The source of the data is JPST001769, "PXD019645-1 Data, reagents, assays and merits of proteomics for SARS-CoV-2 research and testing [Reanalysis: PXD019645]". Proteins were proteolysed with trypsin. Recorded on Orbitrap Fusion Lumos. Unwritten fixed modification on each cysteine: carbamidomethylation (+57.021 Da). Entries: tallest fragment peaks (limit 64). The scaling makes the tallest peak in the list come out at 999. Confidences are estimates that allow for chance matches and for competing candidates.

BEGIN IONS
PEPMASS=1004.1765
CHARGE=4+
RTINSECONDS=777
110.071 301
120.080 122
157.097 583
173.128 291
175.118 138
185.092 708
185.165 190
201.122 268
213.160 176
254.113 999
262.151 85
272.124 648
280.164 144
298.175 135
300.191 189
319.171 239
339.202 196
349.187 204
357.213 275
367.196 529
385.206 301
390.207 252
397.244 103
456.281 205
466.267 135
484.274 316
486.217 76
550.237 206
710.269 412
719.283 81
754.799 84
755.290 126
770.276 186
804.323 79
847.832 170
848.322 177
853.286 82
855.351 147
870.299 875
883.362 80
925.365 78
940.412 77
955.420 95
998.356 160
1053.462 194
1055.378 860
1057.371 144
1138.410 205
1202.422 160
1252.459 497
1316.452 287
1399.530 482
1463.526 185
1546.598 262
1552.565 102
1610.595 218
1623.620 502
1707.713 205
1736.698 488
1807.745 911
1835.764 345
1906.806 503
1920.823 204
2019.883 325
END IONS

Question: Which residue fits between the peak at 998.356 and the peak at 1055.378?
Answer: Observed difference: 57.022. Matching residue: glycine (G). Residue mass: 57.021.

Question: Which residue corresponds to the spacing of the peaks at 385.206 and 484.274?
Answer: Peak-to-peak difference 99.068; matches valine (V), residue mass 99.068.

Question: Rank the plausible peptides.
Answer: SPSIVLADADMEHAVEQCHEALFFNM[Oxidation]GQCCCAGSR, near certain

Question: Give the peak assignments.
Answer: imm(H) = 110.071, imm(F) = 120.080, a2 = 157.097, int(SI-CO) = 173.128, y1 = 175.118, b2 = 185.092, int(IV-CO) = 185.165, int(SI) = 201.122, int(IV) = 213.160, b3-H2O = 254.113, y2 = 262.151, b3 = 272.124, int(PSI-H2O) = 280.164, int(PSI) = 298.175, int(SIV) = 300.191, y3 = 319.171, a4 = 357.213, b4-H2O = 367.196, b4 = 385.206, y4 = 390.207, int(PSIV) = 397.244, a5 = 456.281, b5-H2O = 466.267, b5 = 484.274, y5 = 550.237, y6 = 710.269, y7 = 870.299, y22 3+ = 883.362, y8 = 998.356, y9 = 1055.378, y10-CH4SO = 1138.410, y10 = 1202.422, y11-CH4SO = 1252.459, y11 = 1316.452, y12-CH4SO = 1399.530, y12 = 1463.526, y13-CH4SO = 1546.598, y13 = 1610.595

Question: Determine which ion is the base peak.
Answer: For m/z 254.113, the assignment is b3-H2O: the first 3 residues (SPS), charge 1+ after loss of water.

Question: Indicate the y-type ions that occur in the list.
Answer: y1, y2, y3, y4, y5, y6, y7, y8, y9, y10, y11, y12, y13 and y22.

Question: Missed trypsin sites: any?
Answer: Missed cleavages: none.

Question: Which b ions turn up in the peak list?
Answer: b2, b3, b4 and b5.